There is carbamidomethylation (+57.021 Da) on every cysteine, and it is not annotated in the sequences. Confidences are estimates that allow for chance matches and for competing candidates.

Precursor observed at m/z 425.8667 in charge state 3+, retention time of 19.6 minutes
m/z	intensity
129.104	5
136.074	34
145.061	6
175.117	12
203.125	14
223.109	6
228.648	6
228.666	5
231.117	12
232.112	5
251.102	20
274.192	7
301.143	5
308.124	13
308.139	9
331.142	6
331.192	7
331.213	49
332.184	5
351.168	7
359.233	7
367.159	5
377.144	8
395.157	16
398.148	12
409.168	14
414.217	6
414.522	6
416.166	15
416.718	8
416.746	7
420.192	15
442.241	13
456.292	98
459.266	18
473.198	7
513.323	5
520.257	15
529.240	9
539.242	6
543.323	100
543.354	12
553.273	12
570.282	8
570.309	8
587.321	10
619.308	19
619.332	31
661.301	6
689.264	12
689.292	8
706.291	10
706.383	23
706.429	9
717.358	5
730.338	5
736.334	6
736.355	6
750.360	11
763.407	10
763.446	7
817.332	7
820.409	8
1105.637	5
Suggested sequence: DYHLCQQGVR
Est. probability: 99%
Monoisotopic mass: 1274.5826 Da
Intensity explained: 30%
Bond coverage: 6 of 9
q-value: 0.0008
Neutral mass: 1274.578 Da
Peak assignments: y3 = 331.213, immonium Y = 136.074, a2 = 251.102, y4 = 459.266, p-NH3+++ = 420.192, b6++ = 409.168, y4-NH3 = 442.241, y1 = 175.117, b5 = 689.264, b3-H2O = 398.148, y5 = 587.321, b4 = 529.240, y5-NH3 = 570.309, b6 = 817.332, y2 = 274.192, b7++ = 473.198, int(HLCQ) = 539.242, y6-NH3 = 730.338

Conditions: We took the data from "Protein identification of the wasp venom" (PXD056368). Recorded for this sample: organism: Vespa mandarinia; material: venom sac (female wasp); extract: acetone-precipitated protein, SDS-PAGE in-gel tryptic digest. Proteins were proteolysed with trypsin. The measurements were made on TripleTOF 5600+.